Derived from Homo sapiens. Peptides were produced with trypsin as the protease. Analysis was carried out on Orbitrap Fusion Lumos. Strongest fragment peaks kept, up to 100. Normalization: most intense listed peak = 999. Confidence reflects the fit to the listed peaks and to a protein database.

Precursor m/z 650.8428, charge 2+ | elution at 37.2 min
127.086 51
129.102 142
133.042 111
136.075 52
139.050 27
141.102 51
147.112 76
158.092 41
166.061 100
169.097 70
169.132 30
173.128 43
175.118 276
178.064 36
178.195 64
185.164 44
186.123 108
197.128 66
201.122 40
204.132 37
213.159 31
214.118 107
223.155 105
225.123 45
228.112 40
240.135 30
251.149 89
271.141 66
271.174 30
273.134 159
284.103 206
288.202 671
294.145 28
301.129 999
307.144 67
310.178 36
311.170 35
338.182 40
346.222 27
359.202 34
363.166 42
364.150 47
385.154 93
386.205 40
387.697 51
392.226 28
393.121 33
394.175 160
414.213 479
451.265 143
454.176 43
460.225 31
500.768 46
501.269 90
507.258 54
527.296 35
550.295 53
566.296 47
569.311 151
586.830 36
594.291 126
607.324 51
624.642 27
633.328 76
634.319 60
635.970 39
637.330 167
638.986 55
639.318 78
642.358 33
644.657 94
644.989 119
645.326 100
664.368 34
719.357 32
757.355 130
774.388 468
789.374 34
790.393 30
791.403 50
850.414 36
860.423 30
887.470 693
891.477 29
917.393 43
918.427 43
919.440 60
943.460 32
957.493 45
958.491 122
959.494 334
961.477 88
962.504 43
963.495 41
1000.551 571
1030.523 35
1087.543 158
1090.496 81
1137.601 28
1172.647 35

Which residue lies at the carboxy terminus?
Arginine, symbol R.

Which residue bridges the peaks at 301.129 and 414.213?
Gap: 113.084 | Match: leucine or isoleucine (L/I) | Residue mass: 113.084

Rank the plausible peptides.
YHIIHADIYR (confidence 99%)

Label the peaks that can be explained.
Imm-Y 136.075; y1-NH3 158.092; y1 175.118; HI-CO internal 223.155; HI internal 251.149; a2 273.134; b2 301.129; y2 338.182; y6²⁺ 387.697; b3 414.213; y3 451.265; b4 527.296; y4 566.296; y9²⁺ 569.311; y5 637.330; y6-NH3 757.355; y6 774.388; b7 850.414; y7 887.470; b8 963.495; y8 1000.551

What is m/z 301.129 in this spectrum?
The peak at m/z 301.129 is assigned to b2, which represents the first 2 residues (YH), charge 1+.

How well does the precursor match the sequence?
A theoretical m/z of 650.8435 puts the error at -1.0 ppm.

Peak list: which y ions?
y1, y2, y3, y4, y5, y6, y7, y8 and y9.

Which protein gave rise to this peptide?
Methionine--tRNA ligase, cytoplasmic (MARS1, P56192), residues 336 to 345.